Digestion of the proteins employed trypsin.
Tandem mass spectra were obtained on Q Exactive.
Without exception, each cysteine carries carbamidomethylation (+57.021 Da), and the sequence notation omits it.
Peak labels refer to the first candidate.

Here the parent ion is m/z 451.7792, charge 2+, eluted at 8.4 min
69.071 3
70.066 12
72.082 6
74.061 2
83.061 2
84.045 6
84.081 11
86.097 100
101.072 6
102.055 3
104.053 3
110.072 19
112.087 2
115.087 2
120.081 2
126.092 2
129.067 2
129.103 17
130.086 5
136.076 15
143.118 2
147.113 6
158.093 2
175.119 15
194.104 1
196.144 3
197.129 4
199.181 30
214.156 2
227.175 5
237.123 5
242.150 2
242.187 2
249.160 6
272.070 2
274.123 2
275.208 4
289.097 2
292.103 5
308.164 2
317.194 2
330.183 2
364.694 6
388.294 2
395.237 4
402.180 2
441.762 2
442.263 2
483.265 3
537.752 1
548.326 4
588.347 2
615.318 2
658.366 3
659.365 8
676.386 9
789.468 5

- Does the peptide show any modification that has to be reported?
  None.

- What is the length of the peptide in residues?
  The peptide is 7 residues long.

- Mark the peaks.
  84.045 -> Imm-Q-NH3; 84.081 -> Imm-K-NH3; 86.097 -> Imm-L/I; 101.072 -> Imm-Q; 129.103 -> y(1)-H2O; 130.086 -> y(1)-NH3; 147.113 -> y(1); 199.181 -> a(2); 214.156 -> int IQ-CO; 227.175 -> b(2); 242.150 -> int IQ; 242.187 -> int LK; 274.123 -> int CL; 275.208 -> y(2); 289.097 -> int QC; 330.183 -> y(5)-NH3++; 388.294 -> y(3); 395.237 -> y(6)++; 402.180 -> int IQC; 548.326 -> y(4); 659.365 -> y(5)-NH3; 676.386 -> y(5); 789.468 -> y(6)

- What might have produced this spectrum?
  {"IIQCLKK": 0.99}